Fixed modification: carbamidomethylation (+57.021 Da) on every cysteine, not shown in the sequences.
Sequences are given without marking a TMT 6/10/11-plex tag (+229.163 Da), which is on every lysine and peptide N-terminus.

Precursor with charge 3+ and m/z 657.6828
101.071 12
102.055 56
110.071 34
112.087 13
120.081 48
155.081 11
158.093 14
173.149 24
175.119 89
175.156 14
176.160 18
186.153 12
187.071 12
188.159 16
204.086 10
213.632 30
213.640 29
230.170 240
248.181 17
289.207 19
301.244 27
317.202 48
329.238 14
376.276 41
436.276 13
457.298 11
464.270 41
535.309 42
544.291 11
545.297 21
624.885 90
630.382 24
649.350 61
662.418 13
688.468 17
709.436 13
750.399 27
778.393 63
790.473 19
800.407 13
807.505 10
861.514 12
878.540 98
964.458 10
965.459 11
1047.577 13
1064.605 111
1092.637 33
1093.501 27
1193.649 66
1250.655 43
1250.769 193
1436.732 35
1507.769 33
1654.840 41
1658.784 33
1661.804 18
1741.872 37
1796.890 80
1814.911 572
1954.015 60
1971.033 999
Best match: SFANEEGEAQKFR
Assignment confidence: firm
Modified residues: only the fixed ones
Monoisotopic mass: 1970.0263 Da
Mass error: +0.1 ppm
Protein match: Antigen peptide transporter 1 (TAP1, Q03518)
Taxon: Homo sapiens
Neutral mass: 1970.027 Da
Order taken from the database: Q10-F12
Marked peaks: 101.071 is immonium Q | 102.055 is immonium E | 112.087 is immonium R-NH3 | 120.081 is immonium F | 158.093 is y1-NH3+ | 175.119 is y1+ | 230.170 is whole tag | 289.207 is a1+ | 317.202 is b1+ | 436.276 is a2+ | 464.270 is b2+ | 535.309 is b3+ | 649.350 is b4+ | 662.418 is y3-NH3+ | 750.399 is a5+ | 778.393 is b5+ | 790.473 is y4-NH3+ | 807.505 is y4+ | 861.514 is y5-NH3+ | 878.540 is y5+ | 964.458 is b7+ | 965.459 is b7+ iso1 | 1047.577 is y7-NH3+ | 1064.605 is y7+ | 1093.501 is b8+ | 1193.649 is y8+ | 1436.732 is y10+ | 1507.769 is y11+ | 1654.840 is y12+ | 1971.033 is precursor+

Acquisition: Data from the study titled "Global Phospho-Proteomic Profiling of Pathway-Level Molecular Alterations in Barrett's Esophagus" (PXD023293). The sample was sourced from Homo sapiens. Experimental condition: material: esophageal biopsy; multiplexed: Barrett's esophagus, paired adjacent normal and non-Barrett's control biopsies. The protease used was trypsin. Instrument of acquisition: Q Exactive HF-X. Charge deconvolution was applied to those fragments whose charge was readable.